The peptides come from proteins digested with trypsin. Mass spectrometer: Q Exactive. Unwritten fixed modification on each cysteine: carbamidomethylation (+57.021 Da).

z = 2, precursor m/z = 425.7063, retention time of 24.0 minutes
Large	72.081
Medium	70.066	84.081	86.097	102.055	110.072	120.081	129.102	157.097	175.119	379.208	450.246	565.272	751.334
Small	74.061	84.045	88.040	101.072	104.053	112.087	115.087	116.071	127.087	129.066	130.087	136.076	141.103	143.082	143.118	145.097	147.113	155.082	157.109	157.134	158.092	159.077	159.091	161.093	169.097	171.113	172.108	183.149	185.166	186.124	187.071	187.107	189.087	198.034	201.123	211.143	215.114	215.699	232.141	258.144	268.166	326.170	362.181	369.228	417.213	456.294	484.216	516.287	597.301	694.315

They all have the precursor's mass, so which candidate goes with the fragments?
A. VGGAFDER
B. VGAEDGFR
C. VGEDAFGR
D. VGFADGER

C, VGEDAFGR. Count of matched b and y ions: 4 for A, 5 for B, 8 for C and 4 for D.

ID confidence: 99%
Labelled peaks: 72.08 is immonium V | 84.05 is immonium E-H2O | 88.04 is immonium D | 102.06 is immonium E | 112.09 is immonium R-NH3 | 120.08 is immonium F | 129.10 is a2 | 157.10 is b2 | 157.11 is y1-H2O | 158.09 is y1-NH3 | 159.08 is internal GE-CO | 175.12 is y1 | 187.07 is internal GE | 215.11 is y2-NH3 | 232.14 is y2 | 258.14 is a3 | 362.18 is y3-NH3 | 379.21 is y3 | 450.25 is y4 | 565.27 is y5 | 694.32 is y6 | 751.33 is y7